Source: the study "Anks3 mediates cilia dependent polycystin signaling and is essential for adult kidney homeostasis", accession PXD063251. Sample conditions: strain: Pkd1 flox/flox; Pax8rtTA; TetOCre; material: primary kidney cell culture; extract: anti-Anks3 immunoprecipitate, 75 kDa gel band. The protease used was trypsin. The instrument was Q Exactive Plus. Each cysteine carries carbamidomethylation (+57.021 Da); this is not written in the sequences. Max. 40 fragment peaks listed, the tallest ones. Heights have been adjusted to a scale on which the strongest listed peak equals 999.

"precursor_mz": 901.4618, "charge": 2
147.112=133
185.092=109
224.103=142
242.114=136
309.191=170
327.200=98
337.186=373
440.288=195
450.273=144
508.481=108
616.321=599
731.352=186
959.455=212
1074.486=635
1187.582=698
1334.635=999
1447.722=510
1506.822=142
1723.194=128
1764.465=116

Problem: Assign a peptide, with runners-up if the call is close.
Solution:
#1 GPSLLFLDEVDALCPR | 0.99

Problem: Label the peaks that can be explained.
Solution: 185.092 [PS internal]; 224.103 [b3-H2O]; 242.114 [b3]; 337.186 [b4-H2O]; 450.273 [b5-H2O]; 616.321 [y5]; 731.352 [y6]; 959.455 [y8]; 1074.486 [y9]; 1187.582 [y10]; 1334.635 [y11]; 1447.722 [y12]

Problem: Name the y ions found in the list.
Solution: y5, y6, y8, y9, y10, y11 and y12.